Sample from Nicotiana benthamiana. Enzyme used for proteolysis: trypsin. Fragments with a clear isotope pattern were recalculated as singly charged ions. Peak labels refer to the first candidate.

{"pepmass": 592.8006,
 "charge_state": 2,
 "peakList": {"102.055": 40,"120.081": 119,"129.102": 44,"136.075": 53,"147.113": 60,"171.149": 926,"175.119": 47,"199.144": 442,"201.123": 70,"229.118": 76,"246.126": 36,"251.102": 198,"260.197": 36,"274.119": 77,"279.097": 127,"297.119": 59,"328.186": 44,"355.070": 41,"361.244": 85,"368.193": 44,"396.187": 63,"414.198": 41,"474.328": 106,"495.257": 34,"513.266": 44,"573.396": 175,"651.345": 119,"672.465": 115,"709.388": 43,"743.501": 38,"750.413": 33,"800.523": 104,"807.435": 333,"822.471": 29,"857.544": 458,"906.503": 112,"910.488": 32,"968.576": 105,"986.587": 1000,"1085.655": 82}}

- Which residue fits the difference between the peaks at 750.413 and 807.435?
  The peaks are 57.022 apart, matching glycine (G) with residue mass 57.021.

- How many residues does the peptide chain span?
  Residues: 10.

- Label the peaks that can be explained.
  175.119 is y1 +R | 651.345 is y5 | 750.413 is y6 +V | 807.435 is y7 +G | 906.503 is y8 +V | 279.097 is b2 +DY | 251.102 is a2 | 102.055 is imm. E | 136.075 is imm. Y

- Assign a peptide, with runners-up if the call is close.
  DYVGVYEAIR
Reliability: 0.99
Also possible: -

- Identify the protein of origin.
  COP9 signalosome complex subunit 8 (LOC104234948, A0A1U7XK89, Nicotiana sylvestris), residues 90 to 99; the same sequence is also encoded elsewhere (other genes: 2).

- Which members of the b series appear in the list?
  b2.

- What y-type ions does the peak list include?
  y1, y5, y6, y7 and y8.

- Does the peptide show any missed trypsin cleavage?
  Count: 0.